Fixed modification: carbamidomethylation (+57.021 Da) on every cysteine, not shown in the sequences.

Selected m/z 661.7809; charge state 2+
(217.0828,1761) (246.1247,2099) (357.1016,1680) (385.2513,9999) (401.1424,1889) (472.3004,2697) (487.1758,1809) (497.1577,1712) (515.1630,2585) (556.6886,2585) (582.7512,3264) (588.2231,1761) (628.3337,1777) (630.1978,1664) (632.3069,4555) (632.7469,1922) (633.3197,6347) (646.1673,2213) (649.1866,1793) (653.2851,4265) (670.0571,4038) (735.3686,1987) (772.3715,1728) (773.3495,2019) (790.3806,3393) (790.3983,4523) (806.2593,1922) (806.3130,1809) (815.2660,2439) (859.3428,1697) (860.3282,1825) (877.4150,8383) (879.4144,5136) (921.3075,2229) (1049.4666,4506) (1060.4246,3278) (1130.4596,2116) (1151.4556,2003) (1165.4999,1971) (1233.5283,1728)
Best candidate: ASDGDSGTCSPLR - 0.99
Elemental formula: C50H83N17O23S
Theoretical neutral mass: 1321.5568 Da
Share of listed intensity explained: 41%
Cleavages seen: 6 of 12
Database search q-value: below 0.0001
Measured neutral mass: 1321.547 Da
Specificity: one end was not made by the enzyme
Order taken from the database: A1-S2, G4-D5, G7-T8, C9-S10, P11-R13
Assignments: 385.2513 = y3 | 515.1630 = b6-H2O | 582.7512 = y11^2 | 632.3069 = y5 | 653.2851 = p-NH3^2 | 772.3715 = y7-H2O | 773.3495 = y7-NH3 | 790.3806 = y7 | 877.4150 = y8 | 1049.4666 = y10 | 1130.4596 = b12-H2O | 1233.5283 = y12-H2O

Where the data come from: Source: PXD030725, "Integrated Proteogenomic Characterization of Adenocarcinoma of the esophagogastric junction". Sample origin: Homo sapiens. Sample details: material: esophagogastric junction tissue. Peptides were produced with trypsin as the protease. Instrument used: autoflex.